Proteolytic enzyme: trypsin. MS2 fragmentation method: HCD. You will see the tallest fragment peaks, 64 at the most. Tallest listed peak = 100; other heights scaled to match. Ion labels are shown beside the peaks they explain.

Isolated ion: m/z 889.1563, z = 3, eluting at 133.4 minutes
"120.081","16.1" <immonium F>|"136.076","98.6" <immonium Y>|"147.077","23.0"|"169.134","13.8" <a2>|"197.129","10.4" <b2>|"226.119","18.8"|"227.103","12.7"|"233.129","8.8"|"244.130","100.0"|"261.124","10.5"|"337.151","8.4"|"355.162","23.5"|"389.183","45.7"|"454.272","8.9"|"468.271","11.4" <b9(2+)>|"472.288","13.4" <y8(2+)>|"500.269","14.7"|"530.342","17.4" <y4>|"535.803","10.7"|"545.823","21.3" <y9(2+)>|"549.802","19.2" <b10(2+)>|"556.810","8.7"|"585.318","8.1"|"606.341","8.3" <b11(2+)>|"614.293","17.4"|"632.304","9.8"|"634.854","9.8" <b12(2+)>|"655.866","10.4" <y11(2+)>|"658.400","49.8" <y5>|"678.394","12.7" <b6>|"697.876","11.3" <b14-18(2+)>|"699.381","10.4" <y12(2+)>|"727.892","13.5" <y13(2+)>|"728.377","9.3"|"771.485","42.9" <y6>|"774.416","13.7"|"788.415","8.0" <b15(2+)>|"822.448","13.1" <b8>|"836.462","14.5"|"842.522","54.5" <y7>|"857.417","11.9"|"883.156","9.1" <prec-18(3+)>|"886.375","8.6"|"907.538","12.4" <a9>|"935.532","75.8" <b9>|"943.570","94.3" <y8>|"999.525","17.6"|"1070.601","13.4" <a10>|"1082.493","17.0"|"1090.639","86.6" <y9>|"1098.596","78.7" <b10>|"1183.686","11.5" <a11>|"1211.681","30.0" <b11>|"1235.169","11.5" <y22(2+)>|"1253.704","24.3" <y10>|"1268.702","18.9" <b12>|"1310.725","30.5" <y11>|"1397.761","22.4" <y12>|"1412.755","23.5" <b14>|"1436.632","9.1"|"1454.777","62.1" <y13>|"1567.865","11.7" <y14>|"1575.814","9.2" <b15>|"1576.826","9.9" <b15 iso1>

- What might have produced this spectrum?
  1. VPPRIDSGLYLGSGYFTAIQNLRK (firm)